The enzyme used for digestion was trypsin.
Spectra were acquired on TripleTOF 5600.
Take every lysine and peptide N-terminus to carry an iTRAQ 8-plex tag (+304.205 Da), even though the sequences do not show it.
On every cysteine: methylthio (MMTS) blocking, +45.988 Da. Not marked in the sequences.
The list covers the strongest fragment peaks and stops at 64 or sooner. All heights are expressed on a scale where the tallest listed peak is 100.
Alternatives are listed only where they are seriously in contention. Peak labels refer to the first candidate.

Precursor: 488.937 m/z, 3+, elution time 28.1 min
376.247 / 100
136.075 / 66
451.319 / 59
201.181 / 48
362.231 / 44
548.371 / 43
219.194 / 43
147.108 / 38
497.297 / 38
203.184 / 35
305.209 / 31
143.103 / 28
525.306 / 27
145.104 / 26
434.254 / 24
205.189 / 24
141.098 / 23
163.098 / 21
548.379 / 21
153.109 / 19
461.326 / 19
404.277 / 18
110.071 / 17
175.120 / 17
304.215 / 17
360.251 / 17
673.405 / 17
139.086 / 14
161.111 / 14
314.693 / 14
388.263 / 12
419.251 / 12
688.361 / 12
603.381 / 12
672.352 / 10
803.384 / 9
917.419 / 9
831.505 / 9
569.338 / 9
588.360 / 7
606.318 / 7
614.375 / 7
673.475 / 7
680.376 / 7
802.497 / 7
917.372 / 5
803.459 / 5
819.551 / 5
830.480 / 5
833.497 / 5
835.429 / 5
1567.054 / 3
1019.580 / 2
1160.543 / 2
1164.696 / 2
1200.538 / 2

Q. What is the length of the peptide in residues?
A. 7 residues long.

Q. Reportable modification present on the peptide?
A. No.

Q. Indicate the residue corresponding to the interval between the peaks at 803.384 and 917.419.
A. Spacing 114.035 -> asparagine (N), residue mass 114.043.

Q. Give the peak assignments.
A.
451.319  y1 +K
548.371  y2 +P
362.231  b1 +G
525.306  b2 +Y
688.361  b3 +Y
803.384  b4 +D
917.419  b5 +N
497.297  a2
136.075  imm(Y)

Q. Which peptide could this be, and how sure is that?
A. GYYDNPK 0.99

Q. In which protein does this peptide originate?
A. Malectin (MLEC, Q14165), residues 198 to 204.

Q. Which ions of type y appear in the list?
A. y1 and y2.

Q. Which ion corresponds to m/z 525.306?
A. The peak at m/z 525.306 is the ion b2, which here means the first 2 residues (GY), charge 1+.

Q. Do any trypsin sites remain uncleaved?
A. Count: 0.